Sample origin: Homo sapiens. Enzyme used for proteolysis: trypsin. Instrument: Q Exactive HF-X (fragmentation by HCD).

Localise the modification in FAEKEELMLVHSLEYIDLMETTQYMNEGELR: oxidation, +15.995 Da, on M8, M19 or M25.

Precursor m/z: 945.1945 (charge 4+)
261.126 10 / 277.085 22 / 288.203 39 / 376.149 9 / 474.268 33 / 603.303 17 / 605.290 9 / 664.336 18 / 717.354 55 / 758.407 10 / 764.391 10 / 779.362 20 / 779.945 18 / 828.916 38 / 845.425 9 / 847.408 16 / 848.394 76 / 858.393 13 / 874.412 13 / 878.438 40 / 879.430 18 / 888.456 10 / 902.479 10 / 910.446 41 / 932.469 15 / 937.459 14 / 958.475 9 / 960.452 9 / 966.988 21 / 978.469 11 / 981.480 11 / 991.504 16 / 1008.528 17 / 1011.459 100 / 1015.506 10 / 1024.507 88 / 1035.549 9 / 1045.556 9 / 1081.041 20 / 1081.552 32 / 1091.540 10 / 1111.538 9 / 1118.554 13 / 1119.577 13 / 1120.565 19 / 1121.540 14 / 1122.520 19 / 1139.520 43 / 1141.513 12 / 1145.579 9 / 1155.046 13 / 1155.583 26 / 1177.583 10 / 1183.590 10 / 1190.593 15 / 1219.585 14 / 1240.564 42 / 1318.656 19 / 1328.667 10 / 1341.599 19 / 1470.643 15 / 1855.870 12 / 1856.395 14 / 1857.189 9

It sits on M19: FAEKEELMLVHSLEYIDLM[Oxidation]ETTQYMNEGELR. It is M19, and not M25, that fits y7 at 848.394, y8 at 1011.459 and y9 at 1139.520. The observation of b14(2+) at 828.916, b15(2+) at 910.446 and b17(2+) at 1024.507 is consistent with M19 and inconsistent with M8.

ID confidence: near certain, 99%
Fragment annotation: 288.203 = y2 | 474.268 = y4 | 603.303 = y5 | 717.354 = y6 | 848.394 = y7 | 1011.459 = y8 | 1139.520 = y9 | 1240.564 = y10 | 1341.599 = y11 | 1470.643 = y12 | 605.290 = b5 | 847.408 = b7 | 978.469 = b8 | 1091.540 = b9 | 1190.593 = b10 | 664.336 = b11(2+) | 764.391 = b13(2+) | 828.916 = b14(2+) | 910.446 = b15(2+) | 966.988 = b16(2+) | 1024.507 = b17(2+) | 1081.041 = b18(2+) | 960.452 = b8-H2O | 958.475 = b16-NH3(2+) | 1015.506 = b17-H2O(2+) | 1145.579 = b19-H2O(2+) | 261.126 = LM[Oxidation] internal | 277.085 = M[Oxidation]E internal | 376.149 = DLM[Oxidation] internal